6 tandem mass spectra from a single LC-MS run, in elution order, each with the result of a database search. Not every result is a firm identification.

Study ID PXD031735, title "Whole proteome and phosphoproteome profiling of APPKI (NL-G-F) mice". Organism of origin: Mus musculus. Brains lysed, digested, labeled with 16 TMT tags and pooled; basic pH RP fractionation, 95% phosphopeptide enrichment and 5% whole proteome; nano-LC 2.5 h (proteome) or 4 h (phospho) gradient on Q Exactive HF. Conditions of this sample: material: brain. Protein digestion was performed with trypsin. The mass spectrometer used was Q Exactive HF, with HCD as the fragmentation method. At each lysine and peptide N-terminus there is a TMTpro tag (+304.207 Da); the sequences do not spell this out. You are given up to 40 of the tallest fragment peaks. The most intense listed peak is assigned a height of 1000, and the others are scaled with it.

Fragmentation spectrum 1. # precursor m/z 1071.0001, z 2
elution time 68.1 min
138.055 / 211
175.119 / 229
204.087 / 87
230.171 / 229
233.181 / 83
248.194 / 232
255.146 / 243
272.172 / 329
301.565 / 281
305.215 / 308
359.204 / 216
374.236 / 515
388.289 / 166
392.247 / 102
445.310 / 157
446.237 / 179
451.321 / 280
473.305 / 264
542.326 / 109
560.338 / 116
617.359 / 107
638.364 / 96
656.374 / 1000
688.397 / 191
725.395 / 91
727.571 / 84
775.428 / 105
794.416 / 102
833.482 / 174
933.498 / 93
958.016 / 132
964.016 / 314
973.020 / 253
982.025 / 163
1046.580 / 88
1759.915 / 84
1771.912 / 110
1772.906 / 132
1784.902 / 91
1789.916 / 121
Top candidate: S[Phospho]VSGASTGLSSS[Phospho]PLSSPR [uncertain, 50%]; or SVS[Phospho]GASTGLSSS[Phospho]PLSSPR [uncertain, 45%]
The doubt is over which residue is modified.
Fragment ions for the first candidate: 175.12 y1 | 272.17 y2 | 359.20 y3 | 446.24 y4 | 656.37 y6 | 255.15 y2-NH3 | 638.36 y6-H2O | 725.40 y7-H3PO4 | 473.31 b2-H3PO4 | 560.34 b3-H3PO4 | 617.36 b4-H3PO4 | 688.40 b5-H3PO4 | 775.43 b6-H3PO4 | 933.50 b8-H3PO4 | 1046.58 b9-H3PO4 | 305.22 cleaved tag

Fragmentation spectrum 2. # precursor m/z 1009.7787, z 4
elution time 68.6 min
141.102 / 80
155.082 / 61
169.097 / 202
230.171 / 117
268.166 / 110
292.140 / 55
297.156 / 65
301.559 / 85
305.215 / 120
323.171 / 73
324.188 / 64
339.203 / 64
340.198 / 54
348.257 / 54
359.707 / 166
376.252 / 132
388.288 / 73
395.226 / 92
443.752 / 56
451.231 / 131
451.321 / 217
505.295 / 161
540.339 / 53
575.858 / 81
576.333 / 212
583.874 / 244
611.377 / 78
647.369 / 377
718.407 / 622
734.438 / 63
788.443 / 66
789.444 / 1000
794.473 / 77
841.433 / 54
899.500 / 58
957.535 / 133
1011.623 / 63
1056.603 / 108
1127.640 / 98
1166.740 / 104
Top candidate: KAEAAAAPAVAPGPAQPGHVS[Phospho]PTPATTS[Phospho]PGEK [outside chance, 25%]; or KAEAAAAPAVAPGPAQPGHVSPT[Phospho]PATTS[Phospho]PGEK [outside chance, 10%]
The doubt is over which residue is modified.
Fragment ions for the first candidate: 451.32 y1 | 734.44 y4 | 540.34 b5++ | 575.86 b6++ | 611.38 b7++ | 305.22 cleaved tag

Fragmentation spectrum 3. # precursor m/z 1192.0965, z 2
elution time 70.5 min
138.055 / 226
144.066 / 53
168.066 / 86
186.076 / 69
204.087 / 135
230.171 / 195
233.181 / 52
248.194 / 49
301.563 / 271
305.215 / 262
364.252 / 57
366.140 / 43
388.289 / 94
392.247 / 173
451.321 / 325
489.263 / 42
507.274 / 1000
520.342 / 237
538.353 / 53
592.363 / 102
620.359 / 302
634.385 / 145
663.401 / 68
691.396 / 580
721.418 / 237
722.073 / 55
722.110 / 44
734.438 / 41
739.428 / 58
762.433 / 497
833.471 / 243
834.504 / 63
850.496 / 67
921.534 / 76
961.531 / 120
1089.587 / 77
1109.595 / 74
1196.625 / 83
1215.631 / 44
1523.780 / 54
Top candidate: SDIAAAQQSGMSLSNS[Phospho]K [probable, 85%]; or SDIAAAQQSGMSLS[Phospho]NSK [outside chance, 10%]
The doubt is over which residue is modified.
PTMs: phosphorylation on S16
Theoretical neutral mass: 2382.1747 Da
Order taken from the database: S9-S16
Fragment ions for the first candidate: 451.32 y1 | 392.25 b1 | 507.27 b2 | 620.36 b3 | 691.40 b4 | 762.43 b5 | 833.47 b6 | 961.53 b7 | 1089.59 b8 | 520.34 y2-H3PO4 | 634.39 y3-H3PO4 | 721.42 y4-H3PO4 | 834.50 y5-H3PO4 | 921.53 y6-H3PO4 | 1109.60 y8-H3PO4 | 1196.63 y9-H3PO4 | 1523.78 y12-H3PO4 | 489.26 b2-H2O | 1215.63 b10-H2O | 364.25 a1 | 592.36 a3 | 663.40 a4 | 734.44 a5 | 305.22 cleaved tag

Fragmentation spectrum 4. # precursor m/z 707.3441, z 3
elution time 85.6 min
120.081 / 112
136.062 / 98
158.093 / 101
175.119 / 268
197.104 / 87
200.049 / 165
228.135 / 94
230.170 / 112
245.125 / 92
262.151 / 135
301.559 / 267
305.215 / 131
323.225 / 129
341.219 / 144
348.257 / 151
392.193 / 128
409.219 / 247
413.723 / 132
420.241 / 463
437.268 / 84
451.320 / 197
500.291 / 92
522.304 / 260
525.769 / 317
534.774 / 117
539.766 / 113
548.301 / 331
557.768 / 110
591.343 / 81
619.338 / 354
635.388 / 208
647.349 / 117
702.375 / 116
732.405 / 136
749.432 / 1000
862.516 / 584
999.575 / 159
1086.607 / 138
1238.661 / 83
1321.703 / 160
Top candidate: DQATS[Phospho]M[Oxidation]SHINLLFSR [uncertain, 60%]; or DQAT[Phospho]SM[Oxidation]SHINLLFSR [outside chance, 35%]
The doubt is over which residue is modified.
Fragment ions for the first candidate: 175.12 y1 | 262.15 y2 | 409.22 y3 | 522.30 y4 | 635.39 y5 | 749.43 y6 | 862.52 y7 | 999.58 y8 | 500.29 y8++ | 1086.61 y9 | 420.24 b1 | 548.30 b2 | 619.34 b3 | 158.09 y1-NH3 | 245.13 y2-NH3 | 392.19 y3-NH3 | 732.41 y6-NH3 | 702.38 b4-H2O | 591.34 a3 | 228.14 int IN | 341.22 int INL | 120.08 immonium F | 305.22 cleaved tag

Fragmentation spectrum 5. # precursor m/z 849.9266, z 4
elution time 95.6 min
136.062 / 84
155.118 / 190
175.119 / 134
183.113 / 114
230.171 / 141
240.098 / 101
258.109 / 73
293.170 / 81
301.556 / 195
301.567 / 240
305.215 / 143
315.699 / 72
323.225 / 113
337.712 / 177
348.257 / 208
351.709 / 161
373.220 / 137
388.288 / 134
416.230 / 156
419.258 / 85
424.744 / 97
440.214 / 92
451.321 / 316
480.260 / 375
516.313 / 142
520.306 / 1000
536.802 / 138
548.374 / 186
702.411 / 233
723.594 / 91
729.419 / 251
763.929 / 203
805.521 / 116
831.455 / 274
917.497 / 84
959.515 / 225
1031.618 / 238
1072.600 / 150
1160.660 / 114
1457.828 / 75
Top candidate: NM[Oxidation]T[Phospho]VEQLLTGSPTS[Phospho]PTVEPEKPTR [uncertain, 40%]; or NM[Oxidation]TVEQLLTGS[Phospho]PTS[Phospho]PTVEPEKPTR [outside chance, 30%]; or NM[Oxidation]TVEQLLTGSPT[Phospho]S[Phospho]PTVEPEKPTR [outside chance, 5%]; or NM[Oxidation]TVEQLLT[Phospho]GSPTS[Phospho]PTVEPEKPTR [outside chance, 5%]
The doubt is over which residue is modified.
Fragment ions for the first candidate: 175.12 y1 | 373.22 y3 | 805.52 y4 | 1031.62 y6 | 516.31 y6++ | 1160.66 y7 | 1457.83 y10 | 729.42 y10++ | 419.26 b1 | 763.93 y11-H3PO4++ | 305.22 cleaved tag

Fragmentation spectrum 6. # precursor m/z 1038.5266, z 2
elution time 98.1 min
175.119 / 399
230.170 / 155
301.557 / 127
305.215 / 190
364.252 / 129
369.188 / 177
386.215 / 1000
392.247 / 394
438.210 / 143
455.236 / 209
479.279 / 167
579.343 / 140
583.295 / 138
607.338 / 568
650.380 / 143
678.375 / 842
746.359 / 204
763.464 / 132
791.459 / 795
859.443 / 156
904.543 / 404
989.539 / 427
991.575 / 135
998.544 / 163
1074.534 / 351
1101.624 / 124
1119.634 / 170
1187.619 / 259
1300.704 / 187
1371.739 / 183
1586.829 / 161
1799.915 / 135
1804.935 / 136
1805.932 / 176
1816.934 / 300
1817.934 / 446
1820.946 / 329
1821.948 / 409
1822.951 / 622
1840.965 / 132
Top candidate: SSQALLSQLYQS[Phospho]PNR [secure, 99%]
PTMs: phosphorylation on S12
Theoretical neutral mass: 2075.0373 Da
Order taken from the database: L9-S12, P13-N14
Fragment ions: 175.12 y1 | 386.22 y3 | 392.25 b1 | 479.28 b2 | 607.34 b3 | 678.38 b4 | 791.46 b5 | 904.54 b6 | 991.58 b7 | 1119.63 b8 | 369.19 y3-NH3 | 455.24 y4-H3PO4 | 583.30 y5-H3PO4 | 746.36 y6-H3PO4 | 859.44 y7-H3PO4 | 1074.53 y9-H3PO4 | 1187.62 y10-H3PO4 | 1300.70 y11-H3PO4 | 1371.74 y12-H3PO4 | 1586.83 y14-H3PO4 | 1101.62 b8-H2O | 364.25 a1 | 579.34 a3 | 650.38 a4 | 763.46 a5 | 989.54 precursor-H3PO4++ | 305.22 cleaved tag